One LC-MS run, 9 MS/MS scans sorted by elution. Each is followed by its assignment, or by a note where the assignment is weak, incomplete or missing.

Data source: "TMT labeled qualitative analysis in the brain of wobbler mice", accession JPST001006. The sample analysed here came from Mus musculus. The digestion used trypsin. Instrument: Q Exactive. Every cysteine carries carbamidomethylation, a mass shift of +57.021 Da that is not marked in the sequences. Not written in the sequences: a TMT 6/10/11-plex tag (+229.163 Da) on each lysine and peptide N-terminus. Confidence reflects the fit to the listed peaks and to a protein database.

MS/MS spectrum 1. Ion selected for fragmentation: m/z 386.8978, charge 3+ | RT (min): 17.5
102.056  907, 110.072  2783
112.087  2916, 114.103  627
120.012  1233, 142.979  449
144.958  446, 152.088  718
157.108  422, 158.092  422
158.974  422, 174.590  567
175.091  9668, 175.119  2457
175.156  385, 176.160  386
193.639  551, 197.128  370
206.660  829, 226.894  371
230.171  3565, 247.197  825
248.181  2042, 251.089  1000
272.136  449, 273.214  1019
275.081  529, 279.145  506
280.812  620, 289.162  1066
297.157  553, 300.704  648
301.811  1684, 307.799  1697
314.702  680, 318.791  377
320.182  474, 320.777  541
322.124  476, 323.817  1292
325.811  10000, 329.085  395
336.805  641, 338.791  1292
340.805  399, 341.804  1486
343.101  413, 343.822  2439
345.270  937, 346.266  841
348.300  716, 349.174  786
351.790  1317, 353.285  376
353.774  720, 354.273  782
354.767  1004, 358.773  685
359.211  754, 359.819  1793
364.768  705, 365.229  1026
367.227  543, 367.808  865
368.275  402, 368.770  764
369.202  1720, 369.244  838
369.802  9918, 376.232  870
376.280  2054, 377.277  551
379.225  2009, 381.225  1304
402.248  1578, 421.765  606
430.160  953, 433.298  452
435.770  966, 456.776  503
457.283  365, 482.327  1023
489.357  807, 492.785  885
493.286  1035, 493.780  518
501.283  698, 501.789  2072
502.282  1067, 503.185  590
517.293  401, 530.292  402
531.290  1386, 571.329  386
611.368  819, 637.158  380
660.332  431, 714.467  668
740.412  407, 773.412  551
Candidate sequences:
  RLEEINR (45%)
  RIEELNR (45%)
Neutral mass: 1157.672 Da
Labelled peaks, assuming the first: 175.119 [y(1)+ +R], 289.162 [y(2)+ +N], 402.248 [y(3)+ +I], 531.290 [y(4)+ +E], 660.332 [y(5)+ +E], 773.412 [y(6)+ +L], 193.639 [b(1)++ +R], 314.702 [b(3)++ +LE], 379.225 [b(4)++ +E], 435.770 [b(5)++ +I], 492.785 [b(6)++ +N], 157.108 [y(1)-H2O+], 158.092 [y(1)-NH3+], 272.136 [y(2)-NH3+], 482.327 [b(2)-NH3+], 611.368 [b(3)-NH3+], 740.412 [b(4)-NH3+], 381.225 [p-NH3+++], 102.056 [immonium E], 112.087 [immonium R-NH3], 230.171 [cleaved tag], 493.286 [b(6)++ iso1]

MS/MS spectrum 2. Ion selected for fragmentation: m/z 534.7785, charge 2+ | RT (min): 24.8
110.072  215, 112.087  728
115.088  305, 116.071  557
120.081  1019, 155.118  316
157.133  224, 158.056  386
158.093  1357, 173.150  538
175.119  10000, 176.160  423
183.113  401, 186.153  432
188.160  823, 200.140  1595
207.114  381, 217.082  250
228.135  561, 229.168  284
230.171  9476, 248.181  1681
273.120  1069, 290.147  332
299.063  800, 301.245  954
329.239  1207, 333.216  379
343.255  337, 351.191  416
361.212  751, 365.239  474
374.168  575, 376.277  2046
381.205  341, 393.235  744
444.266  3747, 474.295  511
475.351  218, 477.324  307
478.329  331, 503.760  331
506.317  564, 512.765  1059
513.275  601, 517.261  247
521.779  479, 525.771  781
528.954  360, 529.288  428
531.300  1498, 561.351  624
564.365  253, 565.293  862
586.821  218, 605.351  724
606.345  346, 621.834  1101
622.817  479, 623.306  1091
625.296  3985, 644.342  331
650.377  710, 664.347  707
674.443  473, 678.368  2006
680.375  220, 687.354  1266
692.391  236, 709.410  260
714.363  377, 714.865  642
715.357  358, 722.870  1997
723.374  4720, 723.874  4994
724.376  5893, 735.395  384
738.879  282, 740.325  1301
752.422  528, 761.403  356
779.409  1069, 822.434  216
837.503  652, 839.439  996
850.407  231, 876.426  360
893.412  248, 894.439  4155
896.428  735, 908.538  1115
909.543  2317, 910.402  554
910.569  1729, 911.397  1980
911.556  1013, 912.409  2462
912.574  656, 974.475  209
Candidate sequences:
  VDSFTDR (98%)
Calculated mass: 1067.5450 Da
Share of listed intensity explained: 42%
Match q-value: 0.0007
Neutral mass: 1067.542 Da
Labelled peaks: 175.119 [y(1)+ +R], 290.147 [y(2)+ +D], 625.296 [y(5)+ +SFT], 740.325 [y(6)+ +D], 329.239 [b(1)+ +V], 444.266 [b(2)+ +D], 531.300 [b(3)+ +S], 678.368 [b(4)+ +F], 779.409 [b(5)+ +T], 894.439 [b(6)+ +D], 158.093 [y(1)-NH3+], 273.120 [y(2)-NH3+], 374.168 [y(3)-NH3+], 761.403 [b(5)-H2O+], 876.426 [b(6)-H2O+], 301.245 [a(1)+], 650.377 [a(4)+], 525.771 [p-H2O++], 112.087 [immonium R-NH3], 120.081 [immonium F], 230.171 [cleaved tag]

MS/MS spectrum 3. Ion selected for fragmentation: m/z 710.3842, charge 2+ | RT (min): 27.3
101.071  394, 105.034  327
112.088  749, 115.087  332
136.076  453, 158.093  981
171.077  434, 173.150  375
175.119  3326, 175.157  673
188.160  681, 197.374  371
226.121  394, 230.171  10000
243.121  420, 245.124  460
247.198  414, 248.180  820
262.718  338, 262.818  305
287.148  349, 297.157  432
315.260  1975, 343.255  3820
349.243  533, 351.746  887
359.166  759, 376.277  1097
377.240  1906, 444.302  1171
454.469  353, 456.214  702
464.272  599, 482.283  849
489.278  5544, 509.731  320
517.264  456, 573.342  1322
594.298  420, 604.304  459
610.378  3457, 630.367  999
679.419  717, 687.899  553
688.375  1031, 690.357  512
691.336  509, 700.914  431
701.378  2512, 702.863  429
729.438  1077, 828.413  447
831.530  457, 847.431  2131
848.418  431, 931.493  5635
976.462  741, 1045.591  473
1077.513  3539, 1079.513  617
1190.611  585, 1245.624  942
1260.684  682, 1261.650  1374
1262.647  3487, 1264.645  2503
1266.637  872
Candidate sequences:
  ITEGVSDINSR (99%)
Calculated mass: 1418.7568 Da
Share of listed intensity explained: 57%
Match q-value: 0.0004
Neutral mass: 1418.754 Da
Labelled peaks: 175.119 [y(1)+ +R], 489.278 [y(4)+ +INS], 604.304 [y(5)+ +D], 691.336 [y(6)+ +S], 847.431 [y(8)+ +GV], 976.462 [y(9)+ +E], 1077.513 [y(10)+ +T], 343.255 [b(1)+ +I], 444.302 [b(2)+ +T], 573.342 [b(3)+ +E], 630.367 [b(4)+ +G], 729.438 [b(5)+ +V], 931.493 [b(7)+ +SD], 158.093 [y(1)-NH3+], 245.124 [y(2)-NH3+], 359.166 [y(3)-NH3+], 315.260 [a(1)+], 701.378 [p-H2O++], 112.088 [immonium R-NH3], 230.171 [cleaved tag]

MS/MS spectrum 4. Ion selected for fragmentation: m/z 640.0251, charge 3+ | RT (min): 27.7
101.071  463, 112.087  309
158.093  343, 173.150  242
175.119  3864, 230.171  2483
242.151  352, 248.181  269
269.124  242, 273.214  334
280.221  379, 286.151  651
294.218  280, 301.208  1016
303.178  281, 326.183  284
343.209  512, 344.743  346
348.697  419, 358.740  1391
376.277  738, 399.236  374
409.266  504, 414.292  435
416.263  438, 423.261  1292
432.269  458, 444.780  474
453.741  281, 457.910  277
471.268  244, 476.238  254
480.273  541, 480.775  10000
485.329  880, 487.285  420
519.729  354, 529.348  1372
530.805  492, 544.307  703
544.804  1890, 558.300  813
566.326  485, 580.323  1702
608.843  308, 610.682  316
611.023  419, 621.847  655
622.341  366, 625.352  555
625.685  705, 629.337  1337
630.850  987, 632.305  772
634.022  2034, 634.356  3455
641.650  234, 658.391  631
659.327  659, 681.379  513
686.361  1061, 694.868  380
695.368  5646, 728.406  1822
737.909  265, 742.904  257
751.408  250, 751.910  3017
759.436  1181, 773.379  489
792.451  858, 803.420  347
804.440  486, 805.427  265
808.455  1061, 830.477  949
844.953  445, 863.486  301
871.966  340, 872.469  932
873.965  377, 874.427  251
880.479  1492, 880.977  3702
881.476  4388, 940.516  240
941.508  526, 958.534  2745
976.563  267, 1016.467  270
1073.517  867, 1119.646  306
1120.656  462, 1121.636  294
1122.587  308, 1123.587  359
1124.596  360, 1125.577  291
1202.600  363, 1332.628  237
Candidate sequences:
  KEEDQATEILQR (99%)
Calculated mass: 1917.0573 Da
Share of listed intensity explained: 57%
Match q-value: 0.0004
Neutral mass: 1917.053 Da
Labelled peaks: 175.119 [y(1)+ +R], 303.178 [y(2)+ +Q], 416.263 [y(3)+ +L], 529.348 [y(4)+ +I], 658.391 [y(5)+ +E], 759.436 [y(6)+ +T], 830.477 [y(7)+ +A], 958.534 [y(8)+ +Q], 1202.600 [y(10)+ +ED], 294.218 [b(1)++ +K], 358.740 [b(2)++ +E], 423.261 [b(3)++ +E], 480.775 [b(4)++ +D], 544.804 [b(5)++ +Q], 580.323 [b(6)++ +A], 630.850 [b(7)++ +T], 695.368 [b(8)++ +E], 751.910 [b(9)++ +I], 808.455 [b(10)++ +L], 158.093 [y(1)-NH3+], 286.151 [y(2)-NH3+], 399.236 [y(3)-NH3+], 940.516 [y(8)-H2O+], 941.508 [y(8)-NH3+], 621.847 [b(7)-H2O++], 686.361 [b(8)-H2O++], 742.904 [b(9)-H2O++], 634.022 [p-H2O+++], 634.356 [p-NH3+++], 242.151 [internal-LQ], 101.071 [immonium Q], 112.087 [immonium R-NH3], 230.171 [cleaved tag]

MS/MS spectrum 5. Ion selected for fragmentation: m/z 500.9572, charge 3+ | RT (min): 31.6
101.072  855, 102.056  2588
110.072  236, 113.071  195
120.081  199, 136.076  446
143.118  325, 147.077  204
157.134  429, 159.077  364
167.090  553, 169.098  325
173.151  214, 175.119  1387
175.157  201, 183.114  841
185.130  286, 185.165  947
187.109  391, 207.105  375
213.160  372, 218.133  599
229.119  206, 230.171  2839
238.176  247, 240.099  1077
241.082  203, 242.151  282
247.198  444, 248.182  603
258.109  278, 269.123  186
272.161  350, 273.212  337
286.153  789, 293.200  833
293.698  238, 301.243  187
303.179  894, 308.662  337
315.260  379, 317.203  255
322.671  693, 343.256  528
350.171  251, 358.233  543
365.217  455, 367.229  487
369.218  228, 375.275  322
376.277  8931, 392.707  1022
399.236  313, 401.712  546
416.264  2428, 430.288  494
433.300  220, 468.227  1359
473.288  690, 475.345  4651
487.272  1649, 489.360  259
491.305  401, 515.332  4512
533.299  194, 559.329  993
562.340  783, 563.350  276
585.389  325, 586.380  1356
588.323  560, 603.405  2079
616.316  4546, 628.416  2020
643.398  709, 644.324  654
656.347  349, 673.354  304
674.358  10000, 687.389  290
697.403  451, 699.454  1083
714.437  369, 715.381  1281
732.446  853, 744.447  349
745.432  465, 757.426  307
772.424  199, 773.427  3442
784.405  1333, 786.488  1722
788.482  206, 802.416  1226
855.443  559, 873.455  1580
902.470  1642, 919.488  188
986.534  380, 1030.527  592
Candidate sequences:
  QEEVSAIVIQR (99%)
Calculated mass: 1499.8510 Da
Share of listed intensity explained: 36%
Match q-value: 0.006
Neutral mass: 1499.850 Da
Labelled peaks: 175.119 [y(1)+ +R], 303.179 [y(2)+ +Q], 416.264 [y(3)+ +I], 515.332 [y(4)+ +V], 628.416 [y(5)+ +I], 699.454 [y(6)+ +A], 786.488 [y(7)+ +S], 358.233 [b(1)+ +Q], 487.272 [b(2)+ +E], 616.316 [b(3)+ +E], 715.381 [b(4)+ +V], 802.416 [b(5)+ +S], 873.455 [b(6)+ +A], 986.534 [b(7)+ +I], 286.153 [y(2)-NH3+], 399.236 [y(3)-NH3+], 784.405 [b(5)-H2O+], 855.443 [b(6)-H2O+], 588.323 [a(3)+], 687.389 [a(4)+], 272.161 [internal-SAI], 101.072 [immonium Q], 102.056 [immonium E], 230.171 [cleaved tag]

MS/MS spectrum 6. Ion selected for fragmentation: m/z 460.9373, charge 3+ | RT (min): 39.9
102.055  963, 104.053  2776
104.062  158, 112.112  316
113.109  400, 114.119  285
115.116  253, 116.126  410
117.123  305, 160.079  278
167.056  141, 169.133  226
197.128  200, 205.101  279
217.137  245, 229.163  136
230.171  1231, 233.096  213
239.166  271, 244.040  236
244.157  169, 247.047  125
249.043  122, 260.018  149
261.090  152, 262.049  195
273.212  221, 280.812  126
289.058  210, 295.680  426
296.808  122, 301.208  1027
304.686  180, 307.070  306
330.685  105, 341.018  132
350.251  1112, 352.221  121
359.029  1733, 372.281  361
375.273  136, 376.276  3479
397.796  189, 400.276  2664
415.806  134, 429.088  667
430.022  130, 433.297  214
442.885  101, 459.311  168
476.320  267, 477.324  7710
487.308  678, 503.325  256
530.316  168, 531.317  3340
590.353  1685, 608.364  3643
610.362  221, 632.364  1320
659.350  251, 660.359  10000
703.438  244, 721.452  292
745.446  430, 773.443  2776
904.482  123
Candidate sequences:
  AVMEIMTK (99%)
Calculated mass: 1379.7922 Da
Share of listed intensity explained: 80%
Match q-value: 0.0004
Neutral mass: 1379.790 Da
Labelled peaks: 376.276 [y(1)+ +K], 477.324 [y(2)+ +T], 239.166 [y(2)++], 608.364 [y(3)+ +M], 304.686 [y(3)++], 721.452 [y(4)+ +I], 301.208 [b(1)+ +A], 400.276 [b(2)+ +V], 531.317 [b(3)+ +M], 660.359 [b(4)+ +E], 773.443 [b(5)+ +I], 904.482 [b(6)+ +M], 459.311 [y(2)-H2O+], 590.353 [y(3)-H2O+], 295.680 [y(3)-H2O++], 703.438 [y(4)-H2O+], 352.221 [y(4)-H2O++], 273.212 [a(1)+], 372.281 [a(2)+], 503.325 [a(3)+], 632.364 [a(4)+], 745.446 [a(5)+], 205.101 [internal-MT-CO], 233.096 [internal-MT], 261.090 [internal-ME], 102.055 [immonium E], 104.053 [immonium M], 230.171 [cleaved tag]

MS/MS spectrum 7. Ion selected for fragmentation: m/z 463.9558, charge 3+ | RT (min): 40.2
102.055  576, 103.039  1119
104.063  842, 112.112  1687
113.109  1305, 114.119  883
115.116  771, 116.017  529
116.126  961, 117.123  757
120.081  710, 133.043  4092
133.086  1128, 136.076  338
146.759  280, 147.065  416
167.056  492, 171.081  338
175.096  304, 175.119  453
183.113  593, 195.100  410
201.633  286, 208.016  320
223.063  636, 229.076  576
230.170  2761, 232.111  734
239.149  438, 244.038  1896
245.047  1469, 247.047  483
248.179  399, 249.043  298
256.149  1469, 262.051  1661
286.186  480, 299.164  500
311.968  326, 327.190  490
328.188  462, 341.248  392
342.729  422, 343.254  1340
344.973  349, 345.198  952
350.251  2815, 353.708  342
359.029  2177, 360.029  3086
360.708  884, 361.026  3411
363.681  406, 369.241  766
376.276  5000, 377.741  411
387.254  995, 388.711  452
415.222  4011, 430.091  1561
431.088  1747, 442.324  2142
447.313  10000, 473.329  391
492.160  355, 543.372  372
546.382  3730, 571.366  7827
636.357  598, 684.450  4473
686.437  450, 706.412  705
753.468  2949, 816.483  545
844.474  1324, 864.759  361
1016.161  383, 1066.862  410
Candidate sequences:
  LVELCVAK (99%)
Calculated mass: 1388.8467 Da
Share of listed intensity explained: 45%
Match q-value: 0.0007
Neutral mass: 1388.846 Da
Labelled peaks: 376.276 [y(1)+ +K], 447.313 [y(2)+ +A], 546.382 [y(3)+ +V], 706.412 [y(4)+ +C], 353.708 [y(4)++], 343.254 [b(1)+ +L], 442.324 [b(2)+ +V], 571.366 [b(3)+ +E], 684.450 [b(4)+ +L], 844.474 [b(5)+ +C], 345.198 [y(4)-NH3++], 543.372 [a(3)+], 816.483 [a(5)+], 102.055 [immonium E], 133.043 [immonium C(cam)], 230.170 [cleaved tag]

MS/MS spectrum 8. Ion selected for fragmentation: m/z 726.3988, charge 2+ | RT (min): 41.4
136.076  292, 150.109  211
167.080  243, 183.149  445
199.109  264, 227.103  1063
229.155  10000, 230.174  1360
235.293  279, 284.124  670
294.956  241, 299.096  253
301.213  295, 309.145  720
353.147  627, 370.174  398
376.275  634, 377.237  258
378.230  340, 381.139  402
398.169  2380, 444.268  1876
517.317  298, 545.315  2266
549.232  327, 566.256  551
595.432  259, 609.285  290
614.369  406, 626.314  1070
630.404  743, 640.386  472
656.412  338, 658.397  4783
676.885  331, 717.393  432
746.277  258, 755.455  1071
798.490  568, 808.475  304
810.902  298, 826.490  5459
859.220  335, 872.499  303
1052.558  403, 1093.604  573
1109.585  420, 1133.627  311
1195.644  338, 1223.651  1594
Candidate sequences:
  VDTLPAPEGNPL (99%)
Calculated mass: 1450.7870 Da
Share of listed intensity explained: 75%
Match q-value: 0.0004
Neutral mass: 1450.783 Da
Labelled peaks: 229.155 [y(2)+ +PL], 626.314 [y(6)+], 444.268 [b(2)+ +VD], 545.315 [b(3)+ +T], 658.397 [b(4)+ +L], 755.455 [b(5)+ +P], 826.490 [b(6)+ +A], 1223.651 [b(10)+], 609.285 [y(6)-NH3+], 640.386 [b(4)-H2O+], 808.475 [b(6)-H2O+], 517.317 [a(3)+], 630.404 [a(4)+], 798.490 [a(6)+], 717.393 [p-H2O++], 199.109 [internal-PE-CO], 227.103 [internal-PE], 284.124 [internal-PEG], 398.169 [internal-PEGN], 566.256 [internal-PAPEGN]

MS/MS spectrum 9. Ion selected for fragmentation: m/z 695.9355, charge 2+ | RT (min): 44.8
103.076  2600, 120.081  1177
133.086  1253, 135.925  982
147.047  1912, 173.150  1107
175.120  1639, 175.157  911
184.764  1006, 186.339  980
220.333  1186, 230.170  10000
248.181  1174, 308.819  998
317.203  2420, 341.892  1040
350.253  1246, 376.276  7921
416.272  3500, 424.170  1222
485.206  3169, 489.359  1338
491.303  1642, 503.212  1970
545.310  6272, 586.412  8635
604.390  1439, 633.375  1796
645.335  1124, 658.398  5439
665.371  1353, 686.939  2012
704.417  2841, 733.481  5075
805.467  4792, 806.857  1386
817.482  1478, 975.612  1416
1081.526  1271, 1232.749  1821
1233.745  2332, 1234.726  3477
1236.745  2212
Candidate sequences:
  SVEIFPLK (99%)
Calculated mass: 1389.8637 Da
Share of listed intensity explained: 55%
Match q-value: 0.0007
Neutral mass: 1389.856 Da
Labelled peaks: 376.276 [y(1)+ +K], 489.359 [y(2)+ +L], 586.412 [y(3)+ +P], 733.481 [y(4)+ +F], 975.612 [y(6)+ +EI], 317.203 [b(1)+ +S], 416.272 [b(2)+ +V], 545.310 [b(3)+ +E], 658.398 [b(4)+ +I], 805.467 [b(5)+ +F], 686.939 [p-H2O++], 120.081 [immonium F], 230.170 [cleaved tag]